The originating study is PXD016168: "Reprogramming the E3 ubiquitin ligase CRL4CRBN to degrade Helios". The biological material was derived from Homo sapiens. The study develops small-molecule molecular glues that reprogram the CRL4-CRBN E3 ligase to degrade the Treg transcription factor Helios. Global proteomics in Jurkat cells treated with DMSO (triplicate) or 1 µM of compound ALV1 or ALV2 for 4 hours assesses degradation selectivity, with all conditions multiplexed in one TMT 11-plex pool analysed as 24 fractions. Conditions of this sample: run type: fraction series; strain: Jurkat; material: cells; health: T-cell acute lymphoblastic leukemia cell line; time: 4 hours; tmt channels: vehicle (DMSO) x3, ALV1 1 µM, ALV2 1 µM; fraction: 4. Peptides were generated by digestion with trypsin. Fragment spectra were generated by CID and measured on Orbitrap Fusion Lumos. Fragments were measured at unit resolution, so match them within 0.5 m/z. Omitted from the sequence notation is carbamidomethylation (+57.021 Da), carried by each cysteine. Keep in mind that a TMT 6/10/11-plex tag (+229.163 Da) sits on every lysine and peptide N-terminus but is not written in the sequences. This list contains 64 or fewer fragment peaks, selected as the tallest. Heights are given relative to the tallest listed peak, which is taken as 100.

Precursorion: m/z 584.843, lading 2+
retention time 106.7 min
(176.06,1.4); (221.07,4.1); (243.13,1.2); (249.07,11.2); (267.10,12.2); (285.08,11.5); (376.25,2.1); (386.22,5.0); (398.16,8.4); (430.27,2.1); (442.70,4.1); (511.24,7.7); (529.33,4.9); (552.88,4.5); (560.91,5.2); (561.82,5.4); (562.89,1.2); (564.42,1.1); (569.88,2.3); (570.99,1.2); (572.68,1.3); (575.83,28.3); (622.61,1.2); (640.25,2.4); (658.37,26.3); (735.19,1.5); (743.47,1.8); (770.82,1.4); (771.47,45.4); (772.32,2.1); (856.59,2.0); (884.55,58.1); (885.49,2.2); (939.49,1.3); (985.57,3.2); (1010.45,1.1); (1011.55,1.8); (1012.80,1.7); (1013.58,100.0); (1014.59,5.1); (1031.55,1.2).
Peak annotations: 285.08 [y2 +EH] | 398.16 [y3 +I] | 430.27 [b2 +SL] | 529.33 [b3 +V] | 658.37 [b4 +E] | 771.47 [b5 +I] | 884.55 [b6 +I] | 1013.58 [b7 +E] | 267.10 [y2-H2O] | 856.59 [a6] | 985.57 [a7] | 575.83 [prec-H2O++] | 772.32 [b5 M+1] | 885.49 [b6 M+1] | 1014.59 [b7 M+1]
Rank 1: SLVEIIEH
Assignment confidence: 99%
Could also be: n/a
Modifications: only the fixed ones; Molecular formula: C50[13C]4H90N11[15N]O16; Intensity explained: 81%; Bond coverage: 6 of 7; Protein match: Splicing factor 3B subunit 1 (SF3B1, O75533); Peptide ends: one end was not made by the enzyme; Residues whose order the peaks leave open: S1-L2